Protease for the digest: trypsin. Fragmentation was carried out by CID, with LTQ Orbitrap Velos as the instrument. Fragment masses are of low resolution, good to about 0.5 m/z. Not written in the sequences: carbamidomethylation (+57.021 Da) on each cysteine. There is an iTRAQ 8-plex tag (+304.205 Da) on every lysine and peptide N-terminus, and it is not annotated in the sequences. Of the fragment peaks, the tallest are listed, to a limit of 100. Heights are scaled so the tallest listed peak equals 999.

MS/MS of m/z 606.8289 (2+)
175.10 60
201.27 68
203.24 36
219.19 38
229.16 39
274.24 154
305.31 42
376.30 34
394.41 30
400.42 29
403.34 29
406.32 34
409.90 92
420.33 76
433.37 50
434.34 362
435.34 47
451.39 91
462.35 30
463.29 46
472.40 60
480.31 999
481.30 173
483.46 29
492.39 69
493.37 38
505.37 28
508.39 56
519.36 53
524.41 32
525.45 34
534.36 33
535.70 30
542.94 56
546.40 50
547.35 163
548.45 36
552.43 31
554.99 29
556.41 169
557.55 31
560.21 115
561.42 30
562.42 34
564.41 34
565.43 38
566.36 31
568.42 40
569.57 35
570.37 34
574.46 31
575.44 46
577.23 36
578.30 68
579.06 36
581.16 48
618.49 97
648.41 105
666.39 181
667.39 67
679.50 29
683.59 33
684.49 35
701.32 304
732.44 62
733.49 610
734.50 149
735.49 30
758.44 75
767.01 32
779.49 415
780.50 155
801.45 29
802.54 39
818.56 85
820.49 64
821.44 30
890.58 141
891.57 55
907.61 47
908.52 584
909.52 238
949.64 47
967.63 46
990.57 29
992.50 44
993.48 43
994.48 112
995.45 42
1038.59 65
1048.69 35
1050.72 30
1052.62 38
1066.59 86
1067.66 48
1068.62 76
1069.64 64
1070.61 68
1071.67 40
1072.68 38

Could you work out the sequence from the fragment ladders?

A neutral mass of 1211.643 Da follows from the precursor at m/z 606.8289 with charge 2+.

Starting from water plus a proton (19.018), the y series reads from the C-terminus:
y1 175.10: +156.08 = R
y ion 480.31: +305.21 = residues left unassigned
y ion 666.39: +186.08 = a gap that may be W, or A + D, or E + G, or S + V (this step gives no order)
y ion 779.49: +113.10 = L/I
Mass difference, last y ion to MH+: 433.16 = E with the terminal +304.21

b series, read from the N-terminus, starting from a proton (1.007):
b1 434.34: +433.33 = E with the terminal +304.21
b2 547.35: +113.01 = L/I
b3 618.49: +71.14 = A
b4 733.49: +115.00 = D
b5 820.49: +87.00 = S
b6 967.63: +147.14 = F
b7 1038.59: +70.96 = A
Last b ion to MH+ minus water: 156.05 = R

Calculated mass 1211.645 Da; matched peptide ELADSFAR. The ladders do not distinguish L from I.

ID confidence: secure, 99%
Matched peaks: y4 = 480.31; b4 = 733.49; y7 = 779.49; b1 = 434.34; y6 = 666.39; y4 13C = 481.30; b2 = 547.35; y7 13C = 780.50; b4 13C = 734.50; y6-18 = 648.41; b3 = 618.49; y5-17 = 578.30; y6 13C = 667.39; b7 = 1038.59; b5 = 820.49; y1 = 175.10; a2 = 519.36; b6-18 = 949.64; b1 13C = 435.34; b6 = 967.63; y4-17 = 463.29; b5-18 = 802.54; y2-17 = 229.16; b2 13C = 548.45; a1 = 406.32; y3-17 = 376.30; b5 13C = 821.44; y4-18 = 462.35